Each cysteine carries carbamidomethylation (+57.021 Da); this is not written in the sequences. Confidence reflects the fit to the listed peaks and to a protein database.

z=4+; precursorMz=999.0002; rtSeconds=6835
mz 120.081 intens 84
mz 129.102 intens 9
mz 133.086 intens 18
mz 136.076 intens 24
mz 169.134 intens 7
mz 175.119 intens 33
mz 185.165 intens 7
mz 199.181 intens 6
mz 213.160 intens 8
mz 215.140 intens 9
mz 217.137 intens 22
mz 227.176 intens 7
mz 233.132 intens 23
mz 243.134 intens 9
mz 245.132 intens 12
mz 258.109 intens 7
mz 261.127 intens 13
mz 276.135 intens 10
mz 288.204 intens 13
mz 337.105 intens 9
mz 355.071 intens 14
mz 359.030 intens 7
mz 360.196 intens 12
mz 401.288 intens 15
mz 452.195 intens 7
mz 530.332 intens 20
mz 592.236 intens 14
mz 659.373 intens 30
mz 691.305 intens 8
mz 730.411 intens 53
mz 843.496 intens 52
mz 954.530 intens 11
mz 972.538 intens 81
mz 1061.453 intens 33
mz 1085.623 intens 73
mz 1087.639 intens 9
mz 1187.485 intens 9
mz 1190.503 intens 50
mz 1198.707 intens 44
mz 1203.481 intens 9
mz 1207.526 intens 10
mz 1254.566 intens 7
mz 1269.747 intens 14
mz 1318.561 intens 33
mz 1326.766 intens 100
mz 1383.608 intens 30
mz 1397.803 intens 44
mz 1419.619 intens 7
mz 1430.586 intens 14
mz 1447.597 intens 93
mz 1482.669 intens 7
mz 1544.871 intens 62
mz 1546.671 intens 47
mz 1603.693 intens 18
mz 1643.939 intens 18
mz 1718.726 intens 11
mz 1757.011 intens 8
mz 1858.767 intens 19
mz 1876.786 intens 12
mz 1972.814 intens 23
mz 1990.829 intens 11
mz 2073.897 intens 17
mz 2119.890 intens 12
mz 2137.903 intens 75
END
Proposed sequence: M(+15.99)IVMASHM(+15.99)QEQEVGDGTNFVLVFAGALLELAEELLR
Certainty: toss-up, 50%
Next best: M(+15.99)IVM(+15.99)ASHMQEQEVGDGTNFVLVFAGALLELAEELLR, toss-up, 40%; MIVM(+15.99)ASHM(+15.99)QEQEVGDGTNFVLVFAGALLELAEELLR, long shot, 5%
From protein: T-complex protein 1 subunit theta (CCT8, P50990)
Marked peaks (best match):
120.08,immonium F
175.12,y1
185.17,IV-CO internal
199.18,LL-CO internal
213.16,IV internal
215.14,LE-CO internal
227.18,LL internal
233.13,a2
243.13,LE internal
258.11,QE internal
261.13,b2
276.14,FAG internal
288.20,y2
360.20,b3
401.29,y3
530.33,y4
659.37,y5
730.41,y6
843.50,y7
954.53,y8-H2O
972.54,y8
1061.45,b9
1085.62,y9
1190.50,b10
1198.71,y10
1254.57,b11-CH4SO
1269.75,y11
1318.56,b11
1326.77,y12
1383.61,b12-CH4SO
1397.80,y13
1419.62,a12
1430.59,b12-NH3
1447.60,b12
1482.67,b13-CH4SO
1544.87,y14
1546.67,b13
1603.69,b14
1643.94,y15
1718.73,b15
1757.01,y16
1858.77,b17-H2O
1876.79,b17
1972.81,b18-H2O
1990.83,b18
2073.90,b19-CH4SO
2119.89,b19-H2O
2137.90,b19

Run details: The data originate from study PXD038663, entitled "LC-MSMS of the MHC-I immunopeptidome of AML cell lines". The biological source of the sample is Homo sapiens. The sample: strain: OCI-AML3; material: cells; health: adult acute myelomonocytic leukemia; extract: MHC-I immunoprecipitated peptides (W6/32); medium: MEM alpha with 10% FBS. enzyme=trypsin. Spectra were acquired on Orbitrap Exploris 480.